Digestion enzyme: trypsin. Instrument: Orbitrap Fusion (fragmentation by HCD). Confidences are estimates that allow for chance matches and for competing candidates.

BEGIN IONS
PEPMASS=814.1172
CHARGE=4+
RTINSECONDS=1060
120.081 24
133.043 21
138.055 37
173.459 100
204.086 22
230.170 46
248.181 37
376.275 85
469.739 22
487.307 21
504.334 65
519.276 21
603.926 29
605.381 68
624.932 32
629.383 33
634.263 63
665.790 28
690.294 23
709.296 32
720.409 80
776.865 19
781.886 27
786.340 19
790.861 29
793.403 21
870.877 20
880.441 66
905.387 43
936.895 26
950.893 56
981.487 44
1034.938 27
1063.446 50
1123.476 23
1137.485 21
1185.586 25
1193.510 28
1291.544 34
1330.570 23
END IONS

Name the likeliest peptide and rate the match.
(+229.16)-TQAVC(+57.02)C(+57.02)EDHIHC(+57.02)C(+57.02)PAGFTC(+57.02)DTQK(+229.16) (high)

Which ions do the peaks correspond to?
- 376.28: y(1)
- 504.33: y(2)
- 605.38: y(3)
- 720.41: y(4)
- 880.44: y(5)
- 981.49: y(6)
- 1185.59: y(8)
- 629.38: b(4)
- 1193.51: b(8)
- 1330.57: b(9)
- 665.79: b(9)^2+
- 790.86: b(11)^2+
- 870.88: b(12)^2+
- 950.89: b(13)^2+
- 634.26: b(13)^3+
- 1034.94: b(15)^2+
- 690.29: b(15)^3+
- 1063.45: b(16)^2+
- 709.30: b(16)^3+
- 487.31: y(2)-NH3
- 120.08: immonium F
- 133.04: immonium C(cam)
- 230.17: intact tag

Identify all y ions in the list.
y1, y2, y3, y4, y5, y6 and y8.

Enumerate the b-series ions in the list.
b4, b8, b9, b11, b12, b13, b15 and b16.

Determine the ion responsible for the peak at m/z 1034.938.
m/z 1034.938, ion b(15)^2+, the first 15 residues (TQAVCCEDHIHCCPA), charge 2+.